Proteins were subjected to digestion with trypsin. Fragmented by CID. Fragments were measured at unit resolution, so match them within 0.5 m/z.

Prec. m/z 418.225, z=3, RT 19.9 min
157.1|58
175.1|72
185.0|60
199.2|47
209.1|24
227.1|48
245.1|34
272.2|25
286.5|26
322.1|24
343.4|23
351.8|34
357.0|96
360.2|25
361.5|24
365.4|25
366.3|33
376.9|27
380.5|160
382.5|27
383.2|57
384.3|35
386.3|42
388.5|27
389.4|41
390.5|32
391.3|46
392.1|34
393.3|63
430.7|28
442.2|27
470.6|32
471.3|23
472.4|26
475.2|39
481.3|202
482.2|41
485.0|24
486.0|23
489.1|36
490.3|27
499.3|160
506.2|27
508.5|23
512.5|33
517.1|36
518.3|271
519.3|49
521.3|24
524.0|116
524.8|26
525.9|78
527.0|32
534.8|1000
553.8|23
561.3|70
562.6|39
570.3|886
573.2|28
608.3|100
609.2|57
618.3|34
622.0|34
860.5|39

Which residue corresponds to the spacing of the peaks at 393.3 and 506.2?
The separation is 112.9, consistent with leucine or isoleucine (L/I) at residue mass 113.1.

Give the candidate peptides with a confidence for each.
LAAHLEEERGK 0.99

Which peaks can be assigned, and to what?
b2 (185.0); y9³⁺ (357.0); y3 (360.2); y10³⁺ (380.5); b4 (393.3); y8²⁺ (499.3); b5 (506.2); y9²⁺ (534.8); y10²⁺ (570.3); y5 (618.3); y7 (860.5)